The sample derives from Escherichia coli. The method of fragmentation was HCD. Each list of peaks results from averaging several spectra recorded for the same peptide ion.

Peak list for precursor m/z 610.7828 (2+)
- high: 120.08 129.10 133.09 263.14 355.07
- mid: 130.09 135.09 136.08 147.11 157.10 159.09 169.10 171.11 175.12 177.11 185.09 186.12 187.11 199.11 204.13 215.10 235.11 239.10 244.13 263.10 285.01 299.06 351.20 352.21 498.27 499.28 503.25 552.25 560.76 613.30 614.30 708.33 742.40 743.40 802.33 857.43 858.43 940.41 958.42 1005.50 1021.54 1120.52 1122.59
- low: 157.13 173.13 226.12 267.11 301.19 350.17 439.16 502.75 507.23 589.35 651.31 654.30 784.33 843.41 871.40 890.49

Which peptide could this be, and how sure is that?
* GVIDEHGYSPF (confidence 0.99)

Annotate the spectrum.
263.14 = y2 | 350.17 = y3 | 157.10 = b2 | 651.31 = b6 | 708.33 = b7 | 871.40 = b8 | 958.42 = b9 | 552.25 = y5-H2O | 940.41 = b9-H2O | 129.10 = a2 | 843.41 = a8 | 439.16 = int DEHG | 120.08 = F immonium | 136.08 = Y immonium